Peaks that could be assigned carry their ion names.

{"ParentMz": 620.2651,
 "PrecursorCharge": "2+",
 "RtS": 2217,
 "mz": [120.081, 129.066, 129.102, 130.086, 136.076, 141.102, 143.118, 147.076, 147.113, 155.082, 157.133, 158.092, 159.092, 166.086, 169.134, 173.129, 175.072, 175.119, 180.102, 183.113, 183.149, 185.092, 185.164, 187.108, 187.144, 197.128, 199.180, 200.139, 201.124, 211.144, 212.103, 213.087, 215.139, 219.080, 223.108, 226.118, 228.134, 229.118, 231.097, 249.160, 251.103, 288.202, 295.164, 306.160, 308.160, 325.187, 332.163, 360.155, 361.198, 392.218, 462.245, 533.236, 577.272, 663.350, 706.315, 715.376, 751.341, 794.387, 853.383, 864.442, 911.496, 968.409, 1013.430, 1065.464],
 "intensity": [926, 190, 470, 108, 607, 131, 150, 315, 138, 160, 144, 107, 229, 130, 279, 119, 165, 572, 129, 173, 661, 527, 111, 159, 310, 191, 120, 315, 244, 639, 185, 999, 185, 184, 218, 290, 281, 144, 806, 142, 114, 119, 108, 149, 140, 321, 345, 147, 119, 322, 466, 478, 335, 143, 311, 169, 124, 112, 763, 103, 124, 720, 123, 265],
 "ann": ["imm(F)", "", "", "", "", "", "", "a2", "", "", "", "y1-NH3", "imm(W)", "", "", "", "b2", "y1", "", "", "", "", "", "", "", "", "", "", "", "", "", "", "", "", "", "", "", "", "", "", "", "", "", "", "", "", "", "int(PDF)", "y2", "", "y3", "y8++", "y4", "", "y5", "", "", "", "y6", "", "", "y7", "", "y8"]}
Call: SSPDFEDTWR (confidence 0.99)
Formula: C54H74N14O20 | Theoretical neutral mass: 1238.5204 Da | Matched intensity: 33% | Bonds covered: 8 of 9 | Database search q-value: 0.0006 | Neutral mass: 1238.516 Da

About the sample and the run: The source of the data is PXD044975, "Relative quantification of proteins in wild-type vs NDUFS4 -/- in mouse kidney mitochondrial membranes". The sample was prepared from Mus musculus. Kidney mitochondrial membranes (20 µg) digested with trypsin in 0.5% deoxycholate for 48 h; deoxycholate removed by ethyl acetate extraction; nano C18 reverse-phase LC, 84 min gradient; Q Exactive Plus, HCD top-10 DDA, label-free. The digest was prepared with trypsin. Peptide fragmentation: HCD.